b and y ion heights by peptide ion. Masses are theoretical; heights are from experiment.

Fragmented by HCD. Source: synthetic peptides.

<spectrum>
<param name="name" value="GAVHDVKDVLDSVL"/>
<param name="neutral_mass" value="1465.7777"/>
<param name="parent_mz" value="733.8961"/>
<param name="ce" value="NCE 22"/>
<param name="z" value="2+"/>
<mz>1239.658 1236.622 1149.590 1102.599 1034.563 987.572 921.479 888.504 822.410 707.383 669.867 668.349 620.333 618.815 579.289 575.299 546.313 517.785 480.220 461.243 433.229 365.193 318.202 231.170 228.134</mz>
<y>1 2 4 2 6 2 4 1 3 2 3 100 9 27 5 11 3 2 3 1 3 4 2 3 1</y>
<label>"y11" "b12" "b11" "y10" "b10" "y9" "b9" "y8" "b8" "b7" "y12++" "b13++" "y11++" "b12++" "b6" "b11++" "y5" "b10++" "b5" "b9++" "y4" "b4" "y3" "y2" "b3"</label>
</spectrum>

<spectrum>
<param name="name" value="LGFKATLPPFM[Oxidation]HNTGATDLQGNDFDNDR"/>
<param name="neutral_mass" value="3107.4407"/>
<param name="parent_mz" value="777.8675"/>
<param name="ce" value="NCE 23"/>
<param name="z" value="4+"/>
<mz>1107.554 1080.434 1079.043 1015.014 958.472 952.375 940.441 902.427 900.959 895.354 850.435 815.062 814.916 793.342 786.406 781.311 738.705 735.882 731.445 666.284 639.317 600.975 597.263 567.292 540.721 519.216 476.691 448.181 414.753 404.189 290.146 175.119 171.113</mz>
<y>3 9 10 35 100 75 2 2 8 15 19 3 5 2 6 24 6 2 36 27 11 3 4 3 11 21 4 2 4 8 2 7 2</y>
<label>"b21++" "y9" "b20++" "b19++" "b18++" "y8" "b26+++" "b25+++" "b17++" "y7" "b16++" "b23+++" "b15++" "y21+++" "b14++" "y6" "b21+++" "b13++" "b7" "y5" "b18+++" "b17+++" "y10++" "b16+++" "y9++" "y4" "y8++" "y7++" "b8++" "y3" "y2" "y1" "b2"</label>
</spectrum>

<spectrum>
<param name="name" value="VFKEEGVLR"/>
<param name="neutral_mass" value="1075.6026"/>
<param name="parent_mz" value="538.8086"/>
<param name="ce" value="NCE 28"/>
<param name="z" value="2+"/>
<mz>977.541 902.498 830.473 789.414 702.378 690.346 633.324 573.336 504.282 489.274 444.293 415.740 387.271 375.239 288.203 247.144 175.119</mz>
<y>11 1 74 1 93 1 4 36 10 74 20 100 1 3 3 13 8</y>
<label>"y8" "b8" "y7" "b7" "y6" "b6" "b5" "y5" "b4" "y8++" "y4" "y7++" "y3" "b3" "y2" "b2" "y1"</label>
</spectrum>

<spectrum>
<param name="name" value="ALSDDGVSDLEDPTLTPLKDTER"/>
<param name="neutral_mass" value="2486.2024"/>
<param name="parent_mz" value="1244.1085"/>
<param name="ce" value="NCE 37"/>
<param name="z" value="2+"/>
<mz>1829.913 1742.881 1627.854 1514.770 1385.727 1270.700 1173.647 1072.600 973.447 959.516 860.363 858.468 761.415 745.336 693.367 658.304 648.331 635.854 559.236 520.236 502.214 405.209 387.187 304.162 272.160 185.128 175.119</mz>
<y>6 3 4 7 10 100 4 8 1 19 2 50 2 2 2 3 5 4 5 13 4 29 3 3 2 9 11</y>
<label>"y16" "y15" "y14" "y13" "y12" "y11" "y10" "y9" "b10" "y8" "b9" "y7" "y6" "b8" "y12++" "b7" "y5" "y11++" "b6" "y4" "b5" "y3" "b4" "y2" "b3" "b2" "y1"</label>
</spectrum>

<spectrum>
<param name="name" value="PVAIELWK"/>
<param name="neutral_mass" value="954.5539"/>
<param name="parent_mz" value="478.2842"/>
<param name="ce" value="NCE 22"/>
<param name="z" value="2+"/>
<mz>858.508 809.456 759.440 688.403 623.376 575.319 510.292 446.276 429.758 381.250 333.192 268.166 197.128 147.113</mz>
<y>20 2 100 10 4 7 5 5 1 4 5 12 54 7</y>
<label>"y7" "b7" "y6" "y5" "b6" "y4" "b5" "y3" "y7++" "b4" "y2" "b3" "b2" "y1"</label>
</spectrum>